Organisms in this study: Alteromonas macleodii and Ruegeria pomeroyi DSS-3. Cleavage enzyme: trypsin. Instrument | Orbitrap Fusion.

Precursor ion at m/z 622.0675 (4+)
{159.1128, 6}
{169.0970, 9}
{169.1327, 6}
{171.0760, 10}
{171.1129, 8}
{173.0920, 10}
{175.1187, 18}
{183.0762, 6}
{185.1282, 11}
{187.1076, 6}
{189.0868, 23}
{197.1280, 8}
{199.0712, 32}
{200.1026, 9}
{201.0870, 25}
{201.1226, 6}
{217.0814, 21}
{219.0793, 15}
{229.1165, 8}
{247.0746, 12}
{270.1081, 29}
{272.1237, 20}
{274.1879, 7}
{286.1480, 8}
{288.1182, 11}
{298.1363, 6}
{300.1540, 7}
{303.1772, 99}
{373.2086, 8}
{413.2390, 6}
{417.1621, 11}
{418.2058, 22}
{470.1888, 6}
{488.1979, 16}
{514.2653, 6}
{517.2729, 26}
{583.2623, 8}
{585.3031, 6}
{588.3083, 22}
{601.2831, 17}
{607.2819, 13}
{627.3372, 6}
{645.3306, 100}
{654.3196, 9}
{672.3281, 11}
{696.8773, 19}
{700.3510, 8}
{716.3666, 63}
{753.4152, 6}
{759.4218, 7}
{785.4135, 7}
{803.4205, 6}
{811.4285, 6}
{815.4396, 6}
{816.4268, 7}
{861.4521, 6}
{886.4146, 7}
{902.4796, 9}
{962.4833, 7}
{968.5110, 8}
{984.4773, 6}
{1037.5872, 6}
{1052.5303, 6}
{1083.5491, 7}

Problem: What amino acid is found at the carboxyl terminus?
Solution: R = arginine.

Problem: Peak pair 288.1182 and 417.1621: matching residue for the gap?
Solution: The gap is 129.0439, which matches glutamate (E), residue mass 129.0426.

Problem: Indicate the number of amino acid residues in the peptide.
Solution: Its length is 26 residues.

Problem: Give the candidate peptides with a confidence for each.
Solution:
1. DTAEALVDALGGKAEAASVAGAVDQR	high

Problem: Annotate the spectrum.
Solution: internal-SV-CO at 159.1128; internal-SV-H2O at 169.0970; internal-LG at 171.1129; internal-TA at 173.0920; y1 at 175.1187; internal-AE-H2O at 183.0762; internal-AL at 185.1282; internal-SV at 187.1076; a2 at 189.0868; b2-H2O at 199.0712; internal-AGA at 200.1026; internal-AE at 201.0870; b2 at 217.0814; b3-H2O at 270.1081; internal-AEA at 272.1237; y2-NH3 at 286.1480; b3 at 288.1182; internal-DAL at 300.1540; y2 at 303.1772; internal-EALV at 413.2390; b4 at 417.1621; y3 at 418.2058; b5-H2O at 470.1888; b5 at 488.1979; y11-NH3 2+ at 514.2653; y4 at 517.2729; y5 at 588.3083; b6 at 601.2831; y6 at 645.3306; b7 at 700.3510; y7 at 716.3666; y8 at 815.4396; b9 at 886.4146

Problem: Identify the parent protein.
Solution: ATP synthase subunit b (atpF, Q5LNH1, Ruegeria pomeroyi), residues 153 to 178.

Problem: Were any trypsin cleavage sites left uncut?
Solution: 1 missed, following K13.

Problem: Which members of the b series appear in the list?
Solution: b2, b3, b4, b5, b6, b7 and b9.